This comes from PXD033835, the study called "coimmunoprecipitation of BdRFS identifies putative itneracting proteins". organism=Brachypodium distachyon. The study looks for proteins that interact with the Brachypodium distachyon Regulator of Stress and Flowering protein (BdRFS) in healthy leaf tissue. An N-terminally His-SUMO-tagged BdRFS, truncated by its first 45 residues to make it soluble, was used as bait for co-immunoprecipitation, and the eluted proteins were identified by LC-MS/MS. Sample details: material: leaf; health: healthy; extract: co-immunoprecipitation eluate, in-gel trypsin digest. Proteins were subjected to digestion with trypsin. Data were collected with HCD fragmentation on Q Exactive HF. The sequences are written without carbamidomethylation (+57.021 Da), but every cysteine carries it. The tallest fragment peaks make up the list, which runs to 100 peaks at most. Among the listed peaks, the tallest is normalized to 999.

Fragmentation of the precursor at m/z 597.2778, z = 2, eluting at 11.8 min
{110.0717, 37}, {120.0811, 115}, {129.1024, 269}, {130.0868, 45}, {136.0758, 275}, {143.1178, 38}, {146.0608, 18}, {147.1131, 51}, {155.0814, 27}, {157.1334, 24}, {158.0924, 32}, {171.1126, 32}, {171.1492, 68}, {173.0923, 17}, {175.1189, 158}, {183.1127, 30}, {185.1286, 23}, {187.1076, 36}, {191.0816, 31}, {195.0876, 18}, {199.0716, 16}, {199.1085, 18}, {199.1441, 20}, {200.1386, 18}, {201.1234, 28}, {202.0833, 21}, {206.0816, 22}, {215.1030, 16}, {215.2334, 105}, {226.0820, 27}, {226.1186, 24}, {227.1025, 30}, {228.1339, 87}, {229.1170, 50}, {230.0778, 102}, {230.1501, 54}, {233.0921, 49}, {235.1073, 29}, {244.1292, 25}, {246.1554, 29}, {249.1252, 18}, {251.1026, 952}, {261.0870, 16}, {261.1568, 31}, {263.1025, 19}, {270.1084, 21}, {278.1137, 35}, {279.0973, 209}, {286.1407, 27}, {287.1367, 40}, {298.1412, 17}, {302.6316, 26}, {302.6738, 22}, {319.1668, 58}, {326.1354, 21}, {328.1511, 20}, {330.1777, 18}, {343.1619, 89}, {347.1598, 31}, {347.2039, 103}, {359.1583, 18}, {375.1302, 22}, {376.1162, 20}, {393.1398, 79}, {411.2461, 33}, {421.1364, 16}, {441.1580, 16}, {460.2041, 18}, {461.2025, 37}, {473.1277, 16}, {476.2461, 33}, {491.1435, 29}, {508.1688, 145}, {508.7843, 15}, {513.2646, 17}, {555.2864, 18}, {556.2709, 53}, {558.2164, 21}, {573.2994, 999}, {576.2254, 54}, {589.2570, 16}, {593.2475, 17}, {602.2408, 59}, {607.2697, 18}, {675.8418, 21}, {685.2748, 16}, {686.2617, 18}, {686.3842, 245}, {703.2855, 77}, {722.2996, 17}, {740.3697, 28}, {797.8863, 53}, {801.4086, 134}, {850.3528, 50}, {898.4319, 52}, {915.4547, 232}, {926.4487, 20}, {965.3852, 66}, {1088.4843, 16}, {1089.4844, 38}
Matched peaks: imm(Y) = 136.08; TA-18 internal = 155.08; y1-17 = 158.09; TA internal = 173.09; y1 = 175.12; PE-28 internal = 199.11; DL-28 internal = 201.12; ND-28 internal = 202.08; PE internal = 227.10; DL internal = 229.12; ND internal = 230.08; y2 = 246.16; a2 = 251.10; b2-18 = 261.09; YN internal = 278.11; b2 = 279.10; PET internal = 328.15; y3-17 = 330.18; NDL internal = 343.16; y3 = 347.20; b3-18 = 375.13; b3-17 = 376.12; b3 = 393.14; y4 = 476.25; b4-17 = 491.14; b4 = 508.17; y5-18 = 555.29; y5-17 = 556.27; y5 = 573.30; y6 = 686.38; y7 = 801.41; y8-17 = 898.43; y8 = 915.45
Peptide call: DYNDLPETAR
Match confidence: 99%
Formula: C50H76N14O20
Monoisotopic mass: 1192.5360 Da
Mass error: +4.2 ppm
Cleavages seen: 8 of 9
Organism: Brachypodium distachyon
Order not fixed by the main ion series: D1-Y2